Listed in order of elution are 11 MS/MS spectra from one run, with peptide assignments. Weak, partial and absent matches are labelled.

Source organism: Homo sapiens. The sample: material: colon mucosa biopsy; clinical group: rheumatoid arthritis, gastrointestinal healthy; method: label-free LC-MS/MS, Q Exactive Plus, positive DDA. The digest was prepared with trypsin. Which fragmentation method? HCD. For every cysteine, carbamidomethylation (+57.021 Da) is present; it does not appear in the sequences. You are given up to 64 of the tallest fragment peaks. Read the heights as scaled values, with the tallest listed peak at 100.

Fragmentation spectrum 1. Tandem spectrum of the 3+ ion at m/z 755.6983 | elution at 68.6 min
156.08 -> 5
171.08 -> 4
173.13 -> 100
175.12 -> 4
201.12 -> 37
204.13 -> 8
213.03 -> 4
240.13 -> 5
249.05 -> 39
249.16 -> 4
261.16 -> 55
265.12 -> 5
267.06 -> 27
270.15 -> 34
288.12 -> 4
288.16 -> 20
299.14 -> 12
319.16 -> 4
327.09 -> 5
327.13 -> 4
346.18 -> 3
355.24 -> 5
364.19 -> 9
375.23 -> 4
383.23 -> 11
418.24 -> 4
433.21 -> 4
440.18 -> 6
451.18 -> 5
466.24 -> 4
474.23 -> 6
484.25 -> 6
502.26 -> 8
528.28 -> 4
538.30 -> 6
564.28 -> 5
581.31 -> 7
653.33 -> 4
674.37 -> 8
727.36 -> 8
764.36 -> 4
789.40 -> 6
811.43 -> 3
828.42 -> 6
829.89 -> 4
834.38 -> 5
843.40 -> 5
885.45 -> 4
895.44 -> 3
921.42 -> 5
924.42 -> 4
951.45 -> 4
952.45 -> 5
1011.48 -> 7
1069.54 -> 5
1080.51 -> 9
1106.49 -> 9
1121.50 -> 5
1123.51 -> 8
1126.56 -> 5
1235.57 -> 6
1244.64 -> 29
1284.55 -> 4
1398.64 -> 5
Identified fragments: 204.13 y2 +GK, 261.16 y3 +G, 418.24 y4 +R[Deamidated], 581.31 y5 +Y, 1123.51 y10, 201.12 b2 +SI, 288.16 b3 +S, 727.36 b6 +LYY, 828.42 b7 +T, 924.42 b16++, 564.28 y5-NH3, 1106.49 y10-NH3, 270.15 b3-H2O, 383.23 b4-H2O, 834.38 b15-NH3++, 173.13 a2, 265.12 int. YT, 288.12 int. TGE, 299.14 int. YY-CO, 327.13 int. YY, 346.18 int. SLY-H2O, 364.19 int. SLY, 451.18 int. YTGE
Hits:
1) SISLYYTGEKGQNQDYR[Deamidated]GGK | 0.98
Formula: C98H149N27O35

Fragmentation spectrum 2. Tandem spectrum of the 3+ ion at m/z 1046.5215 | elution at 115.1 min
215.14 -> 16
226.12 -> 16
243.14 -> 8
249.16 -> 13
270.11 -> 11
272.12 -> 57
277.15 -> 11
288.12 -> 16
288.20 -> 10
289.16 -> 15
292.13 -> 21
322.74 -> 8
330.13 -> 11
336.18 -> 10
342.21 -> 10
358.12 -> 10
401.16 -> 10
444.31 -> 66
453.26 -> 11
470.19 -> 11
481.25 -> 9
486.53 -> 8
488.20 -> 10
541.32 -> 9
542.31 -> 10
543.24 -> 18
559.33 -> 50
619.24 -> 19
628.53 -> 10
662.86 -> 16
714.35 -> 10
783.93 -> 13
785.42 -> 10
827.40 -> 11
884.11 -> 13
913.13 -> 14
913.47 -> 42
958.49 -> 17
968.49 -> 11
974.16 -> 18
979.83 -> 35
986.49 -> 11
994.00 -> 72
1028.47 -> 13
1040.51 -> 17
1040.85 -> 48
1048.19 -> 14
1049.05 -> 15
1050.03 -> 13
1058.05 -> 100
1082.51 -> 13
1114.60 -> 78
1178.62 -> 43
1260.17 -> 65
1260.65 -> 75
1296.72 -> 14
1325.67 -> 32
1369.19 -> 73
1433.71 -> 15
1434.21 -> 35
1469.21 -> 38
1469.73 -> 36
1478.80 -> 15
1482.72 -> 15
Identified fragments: 444.31 y3 +LRR, 559.33 y4 +D, 662.86 y12++, 994.00 y17++, 1058.05 y18++ +K, 1114.60 y19++ +I, 1178.62 y20++ +Q, 1260.17 y21++ +Y, 1325.67 y22++ +M, 1369.19 y23++ +S, 1433.71 y24++ +E, 1469.21 y25++ +A, 272.12 b3 +AEA, 401.16 b4 +E, 488.20 b5 +S, 619.24 b6 +M, 541.32 y4-H2O, 542.31 y4-NH3, 714.35 y6-NH3, 1049.05 y18-H2O++, 470.19 b5-H2O, 1040.51 precursor-H2O+++, 1040.85 precursor-NH3+++, 215.14 int. EL-CO, 243.14 int. EL, 270.11 int. AES-H2O, 288.12 int. AES, 292.13 int. YQ, 330.13 int. EAE, 1434.21 y24++ iso1
Hits:
1) AEAESMYQIKYEELQSLAGKHGDDLRR | 0.90
Formula: C134H213N39O46S

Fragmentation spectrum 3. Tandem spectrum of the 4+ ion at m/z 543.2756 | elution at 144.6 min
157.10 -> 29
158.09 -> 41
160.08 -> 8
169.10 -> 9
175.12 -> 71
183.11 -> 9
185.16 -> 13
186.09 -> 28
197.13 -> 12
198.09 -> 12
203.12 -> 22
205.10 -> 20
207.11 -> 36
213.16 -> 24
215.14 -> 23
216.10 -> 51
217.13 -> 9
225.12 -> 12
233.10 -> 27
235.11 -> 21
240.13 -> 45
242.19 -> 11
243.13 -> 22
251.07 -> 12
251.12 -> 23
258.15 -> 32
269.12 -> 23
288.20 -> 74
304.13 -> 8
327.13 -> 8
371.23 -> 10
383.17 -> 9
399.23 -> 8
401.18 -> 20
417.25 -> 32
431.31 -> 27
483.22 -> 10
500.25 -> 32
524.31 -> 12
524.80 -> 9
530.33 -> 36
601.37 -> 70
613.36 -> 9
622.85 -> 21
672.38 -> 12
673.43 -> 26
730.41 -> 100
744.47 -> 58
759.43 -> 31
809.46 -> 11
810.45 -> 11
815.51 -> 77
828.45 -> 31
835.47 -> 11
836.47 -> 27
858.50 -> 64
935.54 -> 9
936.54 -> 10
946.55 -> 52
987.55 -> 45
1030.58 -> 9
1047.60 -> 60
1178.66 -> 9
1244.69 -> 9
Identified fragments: 175.12 y1 +R, 431.31 y3 +KK, 673.43 y5 +EI, 744.47 y6 +A, 815.51 y7 +A, 946.55 y8 +M, 1047.60 y9 +T, 524.31 y9++, 1178.66 y10 +M, 186.09 b2 +NA, 401.18 b4 +TN, 500.25 b5 +V, 1030.58 y9-NH3, 269.12 b3-H2O, 383.17 b4-H2O, 483.22 b5-NH3, 158.09 a2, 304.13 int. TMA
Hits:
1) NATNVEQSFMTMAAEIKKR picked at isotope +1 | 0.85
2) something else | 0.15
Formula: C91H153N27O30S2
Apparently also in the isolation window: LKELESQVSGLEKEAIELR/4 at m/z 543.55, with 242.19 b2, 288.20 y2, 371.23 b3, 417.25 y3, 530.33 y4, 601.37 y5, 613.36 b5, 730.41 y6, 828.45 b7, 858.50 y7, 987.55 y8, 1244.69 y11

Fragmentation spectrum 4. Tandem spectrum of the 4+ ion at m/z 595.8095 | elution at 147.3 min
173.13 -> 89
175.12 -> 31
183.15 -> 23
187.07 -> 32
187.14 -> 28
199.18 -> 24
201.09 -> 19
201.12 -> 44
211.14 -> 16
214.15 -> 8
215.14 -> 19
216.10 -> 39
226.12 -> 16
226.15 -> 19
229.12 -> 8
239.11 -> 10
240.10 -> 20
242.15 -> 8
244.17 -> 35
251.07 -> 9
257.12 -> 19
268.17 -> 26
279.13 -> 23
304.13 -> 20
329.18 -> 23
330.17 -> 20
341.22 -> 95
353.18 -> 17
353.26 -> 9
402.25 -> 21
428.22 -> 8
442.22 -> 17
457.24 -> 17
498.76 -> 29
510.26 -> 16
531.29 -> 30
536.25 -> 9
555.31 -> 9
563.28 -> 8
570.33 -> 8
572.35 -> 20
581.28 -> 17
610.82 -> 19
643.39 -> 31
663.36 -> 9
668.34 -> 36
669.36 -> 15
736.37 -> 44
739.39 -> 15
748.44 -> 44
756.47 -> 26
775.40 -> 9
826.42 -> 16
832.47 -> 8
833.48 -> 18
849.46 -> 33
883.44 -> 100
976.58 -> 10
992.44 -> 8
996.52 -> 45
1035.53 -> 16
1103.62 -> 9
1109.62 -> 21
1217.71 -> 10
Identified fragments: 175.12 y1 +R, 402.25 y3 +VQ, 531.29 y4 +E, 668.34 y5 +H, 739.39 y6 +A, 826.42 y7 +S, 883.44 y8 +G, 442.22 y8++, 996.52 y9 +L, 498.76 y9++, 1109.62 y10 +L, 555.31 y10++, 663.36 y12++ +SQ[Deamidated], 201.12 b2 +SL, 329.18 b3 +Q, 457.24 b4 +Q, 570.33 b5 +L, 610.82 y11-H2O++, 563.28 b10-NH3++, 173.13 a2, 216.10 int. GSA, 330.17 int. SQ[Deamidated]L
Hits:
1) SLQQLAEERSQ[Deamidated]LLGSAHEVQR | 0.80
2) SLQQLAEERSQLLGSAHEVQR picked at isotope +1 | 0.15

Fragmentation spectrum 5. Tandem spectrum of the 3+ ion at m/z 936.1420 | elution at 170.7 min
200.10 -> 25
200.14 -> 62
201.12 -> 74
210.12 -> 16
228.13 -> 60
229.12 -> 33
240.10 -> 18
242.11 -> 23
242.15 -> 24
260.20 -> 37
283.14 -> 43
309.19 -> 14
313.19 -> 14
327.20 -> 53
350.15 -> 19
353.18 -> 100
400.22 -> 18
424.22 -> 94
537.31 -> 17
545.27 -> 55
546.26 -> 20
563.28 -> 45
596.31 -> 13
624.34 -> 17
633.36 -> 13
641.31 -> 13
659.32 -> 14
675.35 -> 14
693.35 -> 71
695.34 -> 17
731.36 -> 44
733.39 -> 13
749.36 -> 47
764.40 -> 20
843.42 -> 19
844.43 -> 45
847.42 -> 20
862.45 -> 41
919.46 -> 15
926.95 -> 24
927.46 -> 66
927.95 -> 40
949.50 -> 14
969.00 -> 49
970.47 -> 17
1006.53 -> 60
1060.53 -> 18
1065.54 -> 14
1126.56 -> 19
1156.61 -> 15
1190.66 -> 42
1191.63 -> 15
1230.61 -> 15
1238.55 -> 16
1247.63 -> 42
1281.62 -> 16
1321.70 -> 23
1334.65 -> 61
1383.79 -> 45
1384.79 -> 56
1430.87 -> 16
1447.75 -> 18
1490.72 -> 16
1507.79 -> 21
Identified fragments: 596.31 y5, 693.35 y6 +P, 764.40 y7 +A, 949.50 y9 +GK, 1006.53 y10 +G, 1190.66 y12 +AL, 1321.70 y13 +M, 1507.79 y14 +W, 969.00 y18++, 228.13 b2 +QV, 327.20 b3 +V, 675.35 y6-H2O, 210.12 b2-H2O, 309.19 b3-H2O, 537.31 b5-H2O, 1281.62 b12-NH3, 200.14 a2, 242.15 int. ALG, 283.14 int. PAN
Hits:
1) QVVVEGQEPANFWMALGGKAPYANTK picked at isotope +1 | 0.90
Formula: C127H193N33O37S

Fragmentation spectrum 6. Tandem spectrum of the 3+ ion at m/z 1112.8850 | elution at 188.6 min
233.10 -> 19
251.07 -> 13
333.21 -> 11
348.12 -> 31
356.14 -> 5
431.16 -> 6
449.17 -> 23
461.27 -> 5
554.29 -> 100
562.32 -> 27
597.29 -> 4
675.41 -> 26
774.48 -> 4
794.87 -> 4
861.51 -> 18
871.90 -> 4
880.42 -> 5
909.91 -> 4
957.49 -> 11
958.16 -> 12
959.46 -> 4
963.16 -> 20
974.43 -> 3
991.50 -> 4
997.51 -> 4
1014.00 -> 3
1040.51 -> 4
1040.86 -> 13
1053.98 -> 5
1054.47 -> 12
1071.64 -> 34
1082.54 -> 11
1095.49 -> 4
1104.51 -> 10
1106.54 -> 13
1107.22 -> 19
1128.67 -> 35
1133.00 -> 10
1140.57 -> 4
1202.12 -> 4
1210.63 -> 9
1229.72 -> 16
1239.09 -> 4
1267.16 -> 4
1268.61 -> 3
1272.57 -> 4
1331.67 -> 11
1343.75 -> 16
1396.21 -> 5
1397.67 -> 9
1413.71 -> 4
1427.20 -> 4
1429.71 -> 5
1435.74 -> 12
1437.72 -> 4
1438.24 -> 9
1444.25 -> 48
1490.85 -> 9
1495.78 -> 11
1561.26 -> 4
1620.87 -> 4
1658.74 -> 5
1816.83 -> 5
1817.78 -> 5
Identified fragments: 333.21 y3 +SVK, 461.27 y4 +Q, 562.32 y5 +T, 675.41 y6 +L, 774.48 y7 +V, 861.51 y8 +S, 1071.64 y10 +PL, 1128.67 y11 +G, 1229.72 y12 +T, 1343.75 y13 +N, 1490.85 y14 +F, 1444.25 y25++, 348.12 b3 +SEM, 449.17 b4 +T, 1053.98 b17++, 1104.51 b18++ +T, 1133.00 b19++ +G, 1435.74 y25-NH3++, 431.16 b4-H2O, 1095.49 b18-H2O++, 1272.57 b22-H2O++, 1106.54 precursor-H2O+++, 233.10 int. MT, 597.29 int. PEELQ, 1054.47 b17++ iso1
Hits:
1) SEMTPEELQKREEEEFNTGPLSVLTQSVK picked at isotope +1 | 0.85
2) something else | 0.15
Formula: C142H231N37O53S

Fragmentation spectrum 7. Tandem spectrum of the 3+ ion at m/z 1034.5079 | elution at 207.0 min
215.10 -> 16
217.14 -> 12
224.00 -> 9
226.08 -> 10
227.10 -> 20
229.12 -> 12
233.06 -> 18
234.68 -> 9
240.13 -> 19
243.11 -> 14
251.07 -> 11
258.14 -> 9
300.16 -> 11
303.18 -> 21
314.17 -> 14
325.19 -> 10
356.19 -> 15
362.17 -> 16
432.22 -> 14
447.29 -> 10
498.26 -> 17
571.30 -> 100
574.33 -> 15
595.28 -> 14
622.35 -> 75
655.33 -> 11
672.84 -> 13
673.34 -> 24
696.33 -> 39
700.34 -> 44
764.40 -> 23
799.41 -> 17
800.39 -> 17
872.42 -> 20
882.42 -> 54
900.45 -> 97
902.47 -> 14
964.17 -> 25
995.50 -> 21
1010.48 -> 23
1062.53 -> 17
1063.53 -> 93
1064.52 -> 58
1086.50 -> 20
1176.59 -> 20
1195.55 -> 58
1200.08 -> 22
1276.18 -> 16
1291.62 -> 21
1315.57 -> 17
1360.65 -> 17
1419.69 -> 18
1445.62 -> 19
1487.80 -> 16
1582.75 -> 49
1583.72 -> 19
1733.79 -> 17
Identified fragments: 571.30 y5, 700.34 y6 +E, 799.41 y7 +V, 900.45 y8 +T, 1063.53 y9 +Y, 1176.59 y10 +L, 1291.62 y11 +D, 1419.69 y12 +Q, 1582.75 y13 +Y
Hits:
1) TASGVN[Deamidated]QLVDIYEKYQDLYTVEPNNAR | 0.60
2) TASGVNQ[Deamidated]LVDIYEKYQDLYTVEPNNAR | 0.25
3) something else | 0.15
Localization is not certain.

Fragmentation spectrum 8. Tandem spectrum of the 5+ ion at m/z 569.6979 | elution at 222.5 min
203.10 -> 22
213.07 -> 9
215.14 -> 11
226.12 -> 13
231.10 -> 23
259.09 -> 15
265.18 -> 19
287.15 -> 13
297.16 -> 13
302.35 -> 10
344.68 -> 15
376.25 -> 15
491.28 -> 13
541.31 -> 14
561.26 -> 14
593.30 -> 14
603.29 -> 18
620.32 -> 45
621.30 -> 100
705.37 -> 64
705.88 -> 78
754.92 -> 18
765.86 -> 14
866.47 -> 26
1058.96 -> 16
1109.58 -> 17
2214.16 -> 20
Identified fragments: 376.25 y3 +TKK, 491.28 y4 +D, 620.32 y5 +E, 866.47 y7 +FV, 705.37 y12++, 754.92 y13++ +V, 541.31 y14+++ +L, 621.30 b5, 287.15 b2-NH3, 603.29 b5-H2O, 203.10 int. ET-CO, 215.14 int. TI, 231.10 int. ET, 259.09 int. EE, 705.88 y12++ iso1
Hits:
1) FRSETITEEELVGLMNKFVEDTKK picked at isotope +1 | 0.90
Formula: C125H203N31O42S

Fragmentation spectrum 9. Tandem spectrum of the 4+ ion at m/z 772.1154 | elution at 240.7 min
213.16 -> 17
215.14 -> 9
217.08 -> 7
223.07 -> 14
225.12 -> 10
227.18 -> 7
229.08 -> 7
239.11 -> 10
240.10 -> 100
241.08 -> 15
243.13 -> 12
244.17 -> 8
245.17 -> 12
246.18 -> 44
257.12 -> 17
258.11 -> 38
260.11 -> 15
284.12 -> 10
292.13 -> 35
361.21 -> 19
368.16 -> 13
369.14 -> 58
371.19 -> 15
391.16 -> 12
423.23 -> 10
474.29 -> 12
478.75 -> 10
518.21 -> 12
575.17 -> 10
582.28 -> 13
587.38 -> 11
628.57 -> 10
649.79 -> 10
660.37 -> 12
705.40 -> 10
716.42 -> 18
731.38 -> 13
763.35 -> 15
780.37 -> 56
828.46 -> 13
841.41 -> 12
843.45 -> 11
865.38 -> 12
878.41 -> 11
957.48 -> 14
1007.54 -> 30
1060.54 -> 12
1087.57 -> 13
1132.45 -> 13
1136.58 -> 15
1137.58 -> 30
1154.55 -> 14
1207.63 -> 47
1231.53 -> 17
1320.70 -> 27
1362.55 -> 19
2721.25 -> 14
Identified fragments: 246.18 y2 +VK, 361.21 y3 +D, 474.29 y4 +L, 587.38 y5 +L, 716.42 y6 +E, 1007.54 y8 +YQ, 1136.58 y9 +E, 1207.63 y10 +A, 1320.70 y11 +L, 258.11 b2 +EQ, 518.21 b8++, 240.10 b2-H2O, 241.08 b2-NH3, 369.14 b3-H2O, 1132.45 b9-H2O, 1362.55 b11-H2O, 215.14 int. EL-CO, 225.12 int. EL-H2O, 227.18 int. LL, 243.13 int. EL, 257.12 int. QQ, 260.11 int. MQ, 292.13 int. YQ, 371.19 int. QEL, 1137.58 y9 iso1
Hits:
1) EQEMTEMRDVMQQQLAEYQELLDVK picked at isotope +1 | 0.90
Formula: C129H210N34O47S3

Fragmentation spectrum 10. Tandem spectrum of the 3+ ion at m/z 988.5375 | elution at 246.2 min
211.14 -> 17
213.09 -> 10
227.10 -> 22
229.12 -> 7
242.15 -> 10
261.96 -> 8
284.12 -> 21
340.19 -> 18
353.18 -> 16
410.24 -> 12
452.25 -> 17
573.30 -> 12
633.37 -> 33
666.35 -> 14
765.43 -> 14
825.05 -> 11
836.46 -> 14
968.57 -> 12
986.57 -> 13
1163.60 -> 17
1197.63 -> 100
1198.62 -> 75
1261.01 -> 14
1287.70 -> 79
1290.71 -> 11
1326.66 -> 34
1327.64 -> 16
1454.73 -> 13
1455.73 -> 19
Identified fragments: 666.35 y6, 765.43 y7 +V, 836.46 y8 +A, 1197.63 y11 +PYT, 1326.66 y12 +E, 1454.73 y13 +Q, 242.15 b2 +QL, 986.57 b9, 353.18 b3-NH3, 452.25 b4-NH3, 968.57 b9-H2O, 1455.73 y13 iso1
Hits:
1) QLQVLAGIYPIAQ[Deamidated]IQEPYTAVGYLASR | 0.45
2) QLQVLAGIYPIAQIQEPYTAVGYLASR picked at isotope +1 | 0.30
3) QLQVLAGIYPIAQIQ[Deamidated]EPYTAVGYLASR | 0.10

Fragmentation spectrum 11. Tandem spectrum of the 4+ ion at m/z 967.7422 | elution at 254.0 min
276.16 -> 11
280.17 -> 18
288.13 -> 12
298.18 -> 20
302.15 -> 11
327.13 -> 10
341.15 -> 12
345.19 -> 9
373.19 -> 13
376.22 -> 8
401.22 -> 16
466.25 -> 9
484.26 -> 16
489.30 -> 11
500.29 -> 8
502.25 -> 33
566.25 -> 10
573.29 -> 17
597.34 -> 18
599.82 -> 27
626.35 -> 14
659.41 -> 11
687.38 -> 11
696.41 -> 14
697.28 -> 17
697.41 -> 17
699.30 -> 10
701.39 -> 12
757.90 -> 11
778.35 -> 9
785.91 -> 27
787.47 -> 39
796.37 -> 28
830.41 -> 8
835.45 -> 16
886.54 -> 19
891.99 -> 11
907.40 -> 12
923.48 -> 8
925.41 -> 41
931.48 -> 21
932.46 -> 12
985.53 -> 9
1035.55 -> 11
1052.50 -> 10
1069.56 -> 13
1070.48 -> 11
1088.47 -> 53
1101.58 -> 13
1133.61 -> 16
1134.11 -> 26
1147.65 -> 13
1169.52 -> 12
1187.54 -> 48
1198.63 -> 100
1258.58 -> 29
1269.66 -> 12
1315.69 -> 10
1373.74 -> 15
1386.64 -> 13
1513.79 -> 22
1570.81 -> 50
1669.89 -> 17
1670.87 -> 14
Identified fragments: 276.16 y2 +EK, 502.25 y4 +PE, 573.29 y5 +A, 701.39 y6 +K, 931.48 y8 +TE, 466.25 y8++, 1101.58 y10 +GI, 1198.63 y11 +P, 599.82 y11++, 1269.66 y12 +A, 1513.79 y14 +PF, 1570.81 y15 +G, 785.91 y15++, 1669.89 y16 +V, 835.45 y16++, 891.99 y17++ +L, 1035.55 y19++ +TW, 1133.61 y21++ +PV, 566.25 b5, 796.37 b7 +MV, 925.41 b8 +E, 1088.47 b9 +Y, 1187.54 b10 +V, 1258.58 b11 +A, 1386.64 b12 +Q, 778.35 b7-H2O, 907.40 b8-H2O, 1169.52 b10-H2O, 280.17 int. TPV-H2O, 288.13 int. TW, 298.18 int. TPV, 302.15 int. GPF, 373.19 int. GPFA, 401.22 int. TWL, 484.26 int. PVTW, 500.29 int. VTWL, 597.34 int. PVTWL, 626.35 int. PGITEK, 696.41 int. PVTWLV, 1134.11 y21++ iso1
Hits:
1) EALDHMVEYVAQNTPVTWLVGPFAPGITEKAPEEK picked at isotope +1 | 0.90
Formula: C176H268N42O54S